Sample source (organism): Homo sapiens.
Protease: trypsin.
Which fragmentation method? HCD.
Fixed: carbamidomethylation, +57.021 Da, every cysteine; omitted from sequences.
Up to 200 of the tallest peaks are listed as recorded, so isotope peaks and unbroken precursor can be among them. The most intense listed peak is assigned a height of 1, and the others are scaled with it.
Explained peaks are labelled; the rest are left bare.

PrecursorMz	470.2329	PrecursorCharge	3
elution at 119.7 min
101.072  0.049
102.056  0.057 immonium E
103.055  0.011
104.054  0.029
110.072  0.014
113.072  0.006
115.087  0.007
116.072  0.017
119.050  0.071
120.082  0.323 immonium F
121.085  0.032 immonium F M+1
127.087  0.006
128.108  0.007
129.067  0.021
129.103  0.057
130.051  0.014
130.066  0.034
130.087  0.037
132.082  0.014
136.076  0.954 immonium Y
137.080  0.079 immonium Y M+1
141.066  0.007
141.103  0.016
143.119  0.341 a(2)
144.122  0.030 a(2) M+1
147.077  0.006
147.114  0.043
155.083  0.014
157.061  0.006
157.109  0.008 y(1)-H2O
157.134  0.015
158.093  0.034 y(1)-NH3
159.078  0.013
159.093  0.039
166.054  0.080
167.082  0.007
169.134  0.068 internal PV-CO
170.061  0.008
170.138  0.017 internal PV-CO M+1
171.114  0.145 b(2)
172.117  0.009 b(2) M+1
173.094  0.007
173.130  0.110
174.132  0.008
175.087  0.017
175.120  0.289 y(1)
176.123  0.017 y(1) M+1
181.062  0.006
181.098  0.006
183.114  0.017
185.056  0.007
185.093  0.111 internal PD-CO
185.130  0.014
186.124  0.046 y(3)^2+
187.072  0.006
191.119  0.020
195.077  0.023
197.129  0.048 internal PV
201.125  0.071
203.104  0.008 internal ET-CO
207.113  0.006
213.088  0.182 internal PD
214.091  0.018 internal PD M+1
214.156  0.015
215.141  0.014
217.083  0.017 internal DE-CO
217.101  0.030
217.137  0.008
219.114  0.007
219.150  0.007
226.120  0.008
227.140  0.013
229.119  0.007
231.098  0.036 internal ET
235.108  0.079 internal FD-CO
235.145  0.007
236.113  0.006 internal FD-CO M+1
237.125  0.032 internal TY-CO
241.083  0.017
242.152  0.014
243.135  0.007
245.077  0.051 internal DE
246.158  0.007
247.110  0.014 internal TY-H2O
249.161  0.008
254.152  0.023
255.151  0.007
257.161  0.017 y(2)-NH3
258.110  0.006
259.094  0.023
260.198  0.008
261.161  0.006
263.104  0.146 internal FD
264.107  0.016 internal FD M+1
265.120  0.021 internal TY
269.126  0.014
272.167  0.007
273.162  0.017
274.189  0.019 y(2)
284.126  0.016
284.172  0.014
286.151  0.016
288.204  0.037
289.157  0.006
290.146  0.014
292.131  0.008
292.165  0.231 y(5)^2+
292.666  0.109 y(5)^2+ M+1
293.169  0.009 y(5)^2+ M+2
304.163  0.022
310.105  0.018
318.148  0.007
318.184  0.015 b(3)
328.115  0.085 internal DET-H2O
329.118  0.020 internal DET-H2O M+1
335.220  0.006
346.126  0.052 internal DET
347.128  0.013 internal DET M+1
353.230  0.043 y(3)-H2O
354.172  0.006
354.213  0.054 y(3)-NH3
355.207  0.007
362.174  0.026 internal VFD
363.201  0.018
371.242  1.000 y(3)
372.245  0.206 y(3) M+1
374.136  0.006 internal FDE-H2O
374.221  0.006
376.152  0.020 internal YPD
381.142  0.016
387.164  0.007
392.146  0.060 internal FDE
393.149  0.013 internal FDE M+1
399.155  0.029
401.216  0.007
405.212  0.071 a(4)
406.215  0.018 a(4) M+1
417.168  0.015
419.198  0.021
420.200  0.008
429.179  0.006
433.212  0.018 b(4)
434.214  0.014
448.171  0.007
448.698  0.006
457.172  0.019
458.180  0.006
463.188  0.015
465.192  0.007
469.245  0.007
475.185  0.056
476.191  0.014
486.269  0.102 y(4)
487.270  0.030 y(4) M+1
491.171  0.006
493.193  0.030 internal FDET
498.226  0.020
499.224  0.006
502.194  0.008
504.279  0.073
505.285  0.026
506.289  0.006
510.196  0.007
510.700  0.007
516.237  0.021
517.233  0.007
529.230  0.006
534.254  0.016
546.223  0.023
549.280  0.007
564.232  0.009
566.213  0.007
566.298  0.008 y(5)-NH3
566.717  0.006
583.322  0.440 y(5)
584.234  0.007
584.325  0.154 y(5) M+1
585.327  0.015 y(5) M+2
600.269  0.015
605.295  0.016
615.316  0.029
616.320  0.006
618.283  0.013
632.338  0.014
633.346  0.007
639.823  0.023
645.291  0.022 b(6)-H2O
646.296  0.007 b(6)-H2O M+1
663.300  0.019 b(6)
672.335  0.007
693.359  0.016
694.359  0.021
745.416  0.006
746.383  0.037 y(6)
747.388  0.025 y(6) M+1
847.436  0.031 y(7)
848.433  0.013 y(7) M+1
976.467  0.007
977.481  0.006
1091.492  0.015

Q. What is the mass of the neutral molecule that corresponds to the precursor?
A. Multiplying (m/z − 1.00728) by 3 gives a neutral mass of 1407.677 Da.

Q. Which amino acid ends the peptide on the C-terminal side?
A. R (arginine).

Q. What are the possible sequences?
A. AVFDETYPDPVR, confident, 99%

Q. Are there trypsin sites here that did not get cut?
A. It has none.